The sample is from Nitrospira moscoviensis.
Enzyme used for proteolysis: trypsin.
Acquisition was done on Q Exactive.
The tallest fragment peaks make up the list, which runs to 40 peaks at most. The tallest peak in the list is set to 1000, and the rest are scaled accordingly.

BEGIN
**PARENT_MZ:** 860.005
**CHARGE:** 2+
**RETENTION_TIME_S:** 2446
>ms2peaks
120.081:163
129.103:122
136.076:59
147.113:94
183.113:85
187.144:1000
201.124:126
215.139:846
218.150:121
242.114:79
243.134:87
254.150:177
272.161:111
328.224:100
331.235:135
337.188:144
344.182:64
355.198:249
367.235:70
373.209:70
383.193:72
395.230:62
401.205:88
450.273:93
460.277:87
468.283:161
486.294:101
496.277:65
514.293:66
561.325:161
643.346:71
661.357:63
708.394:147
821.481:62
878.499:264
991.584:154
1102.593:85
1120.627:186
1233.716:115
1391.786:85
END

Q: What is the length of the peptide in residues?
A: The peptide has 16 residues.

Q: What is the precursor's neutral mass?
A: It comes to 1717.995 Da, via (m/z − 1.00728) × 2.

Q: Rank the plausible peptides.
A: TLLSAIELGLFTELAK
ID confidence: 99%

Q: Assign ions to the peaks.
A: 120.081 immonium F, 129.103 y1-18, 147.113 y1, 187.144 a2, 201.124 y2-17, 215.139 b2, 218.150 y2, 243.134 int. IE, 254.150 int. LSA-18, 272.161 int. LSA, 328.224 b3, 331.235 y3, 344.182 int. TEL, 401.205 int. SAIE, 460.277 y4, 468.283 b5-18, 486.294 b5, 561.325 y5, 708.394 y6, 821.481 y7, 878.499 y8, 991.584 y9, 1120.627 y10, 1233.716 y11, 1391.786 y13

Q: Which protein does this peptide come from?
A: Tetracenomycin polyketide synthesis 8-O-methyl transferase TcmO (tcmO, A0A0K2GC41), residues 23 to 38.

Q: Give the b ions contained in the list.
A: b2, b3 and b5.

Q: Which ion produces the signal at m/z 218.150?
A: Ion: y2. m/z: 218.150. Corresponds to the last 2 residues (AK), charge 1+.